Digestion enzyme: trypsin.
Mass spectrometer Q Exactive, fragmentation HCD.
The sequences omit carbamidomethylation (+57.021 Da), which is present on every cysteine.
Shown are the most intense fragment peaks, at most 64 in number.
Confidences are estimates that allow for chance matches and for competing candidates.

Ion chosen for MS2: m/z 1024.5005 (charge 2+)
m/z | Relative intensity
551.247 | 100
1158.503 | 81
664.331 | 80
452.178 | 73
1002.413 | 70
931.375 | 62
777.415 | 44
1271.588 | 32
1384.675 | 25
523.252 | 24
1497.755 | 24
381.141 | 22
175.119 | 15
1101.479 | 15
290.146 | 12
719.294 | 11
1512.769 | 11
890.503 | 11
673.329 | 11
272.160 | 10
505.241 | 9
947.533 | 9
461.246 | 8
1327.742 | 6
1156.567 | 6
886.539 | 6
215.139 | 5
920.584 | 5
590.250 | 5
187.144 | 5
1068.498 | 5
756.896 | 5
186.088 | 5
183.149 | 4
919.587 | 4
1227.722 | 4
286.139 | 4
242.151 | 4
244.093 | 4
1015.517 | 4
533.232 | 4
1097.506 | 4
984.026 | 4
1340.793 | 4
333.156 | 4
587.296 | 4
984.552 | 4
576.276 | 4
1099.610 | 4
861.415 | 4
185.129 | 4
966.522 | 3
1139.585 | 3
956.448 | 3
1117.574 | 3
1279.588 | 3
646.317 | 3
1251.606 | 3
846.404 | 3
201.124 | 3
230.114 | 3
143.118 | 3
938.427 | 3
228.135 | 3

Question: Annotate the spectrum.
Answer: y1+ 175.119 | y2+ 290.146 | y5+ 590.250 | y6+ 719.294 | y8+ 931.375 | y9+ 1002.413 | y10+ 1101.479 | y11+ 1158.503 | y12+ 1271.588 | y13+ 1384.675 | y14+ 1497.755 | b4+ 381.141 | b5+ 452.178 | b6+ 551.247 | b7+ 664.331 | b8+ 777.415 | b9+ 890.503 | b6-H2O+ 533.232 | b7-H2O+ 646.317 | b12-H2O+ 1099.610 | a6+ 523.252 | int QG 186.088 | int GVA 228.135 | int GDA 244.093 | int DAV 286.139

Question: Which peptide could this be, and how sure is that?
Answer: [Gln->pyro-Glu]-QPGDAVLLLGVAPDEQGDDR (confidence 99%)

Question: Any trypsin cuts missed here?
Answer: Zero missed sites.